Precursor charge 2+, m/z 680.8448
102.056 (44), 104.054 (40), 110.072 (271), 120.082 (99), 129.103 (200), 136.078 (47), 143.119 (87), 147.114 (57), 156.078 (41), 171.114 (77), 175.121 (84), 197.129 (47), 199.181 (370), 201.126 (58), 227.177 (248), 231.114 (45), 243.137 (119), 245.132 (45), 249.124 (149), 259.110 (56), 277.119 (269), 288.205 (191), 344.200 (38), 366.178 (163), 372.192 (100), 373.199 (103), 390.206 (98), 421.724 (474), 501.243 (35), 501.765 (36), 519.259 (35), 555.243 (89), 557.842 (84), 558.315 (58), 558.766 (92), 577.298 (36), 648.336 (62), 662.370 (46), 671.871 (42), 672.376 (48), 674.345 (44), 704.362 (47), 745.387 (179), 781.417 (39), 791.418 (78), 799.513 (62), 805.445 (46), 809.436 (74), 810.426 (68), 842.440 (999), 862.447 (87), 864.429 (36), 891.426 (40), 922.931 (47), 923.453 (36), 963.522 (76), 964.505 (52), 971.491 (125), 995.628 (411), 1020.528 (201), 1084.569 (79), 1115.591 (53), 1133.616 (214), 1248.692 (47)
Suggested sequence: EFLEPPASSDLR, probability 99%
Error: +5.9 ppm
Share of listed intensity explained: 46%
Backbone bonds with an ion: 8 of 11
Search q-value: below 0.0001
Precursor neutral mass: 1359.675 Da
Peak assignments: y8 842.440, y8^2 421.724, b2 277.119, y2 288.205, y7 745.387, a2 249.124, y9 971.491, internal LE 243.137, y7^2 373.199, b3-H2O 372.192, Imm-F 120.082, b3 390.206, internal PPASSD 555.243, y1 175.121, y10 1084.569, y6 648.336, b2-H2O 259.110, a1 102.056, y5 577.298, b4-H2O 501.243

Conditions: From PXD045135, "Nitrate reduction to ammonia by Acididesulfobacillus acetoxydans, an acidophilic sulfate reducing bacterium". Biological source: Acididesulfobacillus acetoxydans. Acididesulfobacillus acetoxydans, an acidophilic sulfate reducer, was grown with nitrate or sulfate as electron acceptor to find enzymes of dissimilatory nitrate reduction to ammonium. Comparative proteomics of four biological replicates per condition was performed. Sample details: strain: DSM 29876; material: cells; medium: anoxic basal medium with glycerol and yeast extract; time: mid-exponential phase; treatment: nitrate as electron acceptor (20 mM nitrate). The protein sample was treated with trypsin for digestion. MS2 spectra: HCD, acquired on Orbitrap Exploris 480.